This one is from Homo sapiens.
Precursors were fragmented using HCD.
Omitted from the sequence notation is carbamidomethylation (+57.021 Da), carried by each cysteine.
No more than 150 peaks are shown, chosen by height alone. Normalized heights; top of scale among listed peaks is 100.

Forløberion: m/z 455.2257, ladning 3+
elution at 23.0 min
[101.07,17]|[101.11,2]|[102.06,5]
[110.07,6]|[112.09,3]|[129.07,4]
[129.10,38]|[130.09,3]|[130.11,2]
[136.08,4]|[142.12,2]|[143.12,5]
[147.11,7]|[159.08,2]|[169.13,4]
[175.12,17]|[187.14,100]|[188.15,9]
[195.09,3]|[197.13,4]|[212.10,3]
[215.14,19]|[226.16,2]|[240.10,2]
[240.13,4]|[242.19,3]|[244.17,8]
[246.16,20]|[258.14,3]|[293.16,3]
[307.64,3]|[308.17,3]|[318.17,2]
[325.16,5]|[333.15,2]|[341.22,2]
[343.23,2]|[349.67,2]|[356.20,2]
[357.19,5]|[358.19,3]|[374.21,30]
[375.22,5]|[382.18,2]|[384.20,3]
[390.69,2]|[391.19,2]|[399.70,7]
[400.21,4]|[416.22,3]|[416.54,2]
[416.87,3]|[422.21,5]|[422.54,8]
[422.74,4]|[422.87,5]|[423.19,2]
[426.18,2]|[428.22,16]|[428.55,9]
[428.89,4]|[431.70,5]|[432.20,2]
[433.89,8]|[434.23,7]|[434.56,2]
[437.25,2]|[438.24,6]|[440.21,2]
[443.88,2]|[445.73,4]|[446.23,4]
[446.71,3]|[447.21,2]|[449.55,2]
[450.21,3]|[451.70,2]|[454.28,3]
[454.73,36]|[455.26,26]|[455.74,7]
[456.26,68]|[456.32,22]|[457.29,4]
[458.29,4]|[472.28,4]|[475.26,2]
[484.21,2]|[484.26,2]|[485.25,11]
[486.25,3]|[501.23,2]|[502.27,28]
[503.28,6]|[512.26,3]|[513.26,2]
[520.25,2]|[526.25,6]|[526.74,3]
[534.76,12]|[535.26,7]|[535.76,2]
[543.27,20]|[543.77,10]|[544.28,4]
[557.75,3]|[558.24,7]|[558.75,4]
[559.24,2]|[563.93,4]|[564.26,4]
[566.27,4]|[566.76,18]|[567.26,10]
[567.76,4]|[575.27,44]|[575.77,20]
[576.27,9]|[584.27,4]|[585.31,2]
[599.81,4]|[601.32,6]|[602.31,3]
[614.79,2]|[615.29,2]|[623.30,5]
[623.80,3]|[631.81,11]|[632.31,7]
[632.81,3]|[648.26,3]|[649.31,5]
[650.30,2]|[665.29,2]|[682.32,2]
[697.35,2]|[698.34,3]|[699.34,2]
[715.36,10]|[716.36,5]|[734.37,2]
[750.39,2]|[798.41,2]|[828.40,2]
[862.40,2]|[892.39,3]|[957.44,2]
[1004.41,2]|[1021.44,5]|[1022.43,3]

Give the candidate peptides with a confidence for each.
1. TLKEENM(+15.99)QQAR (confidence 99%)

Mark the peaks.
- 101.07: immonium Q
- 101.11: immonium K
- 102.06: immonium E
- 112.09: immonium R-NH3
- 175.12: y1
- 187.14: a2
- 188.15: a2+i
- 197.13: b2-H2O
- 215.14: b2
- 240.13: int. KE-H2O
- 242.19: int. LK
- 246.16: y2
- 258.14: int. KE
- 293.16: y5-CH4SO^2
- 325.16: y5^2
- 343.23: b3
- 349.67: b6-NH3^2
- 356.20: y3-H2O
- 357.19: y3-NH3
- 374.21: y3
- 375.22: y3+i
- 382.18: y6^2
- 423.19: b7-NH3^2
- 431.70: b7^2
- 432.20: b7^2+i
- 433.89: precursor-CH4SO^3
- 434.23: precursor-CH4SO^3+i
- 434.56: precursor-CH4SO^3+2i
- 449.55: precursor-NH3^3
- 472.28: b4
- 484.26: y4-H2O
- 485.25: y4-NH3
- 486.25: y4-NH3+i
- 501.23: int. KEEN
- 502.27: y4
- 503.28: y4+i
- 543.27: y9-CH4SO^2
- 543.77: y9-CH4SO^2+i
- 544.28: y9-CH4SO^2+2i
- 566.27: y9-H2O^2
- 566.76: y9-NH3^2
- 567.26: y9-NH3^2+i
- 567.76: y9-NH3^2+2i
- 575.27: y9^2
- 575.77: y9^2+i
- 576.27: y9^2+2i
- 599.81: y10-CH4SO^2
- 601.32: b5
- 623.30: y10-NH3^2
- 623.80: y10-NH3^2+i
- 631.81: y10^2
- 632.31: y10^2+i
- 632.81: y10^2+2i
- 649.31: y5
- 697.35: b6-H2O
- 698.34: b6-NH3
- 699.34: b6-NH3+i
- 715.36: b6
- 716.36: b6+i
- 828.40: y7-CH4SO
- 862.40: b7
- 892.39: y7
- 957.44: y8-CH4SO
- 1004.41: y8-NH3
- 1021.44: y8

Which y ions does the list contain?
y1, y2, y3, y4, y5, y6, y7, y8, y9 and y10.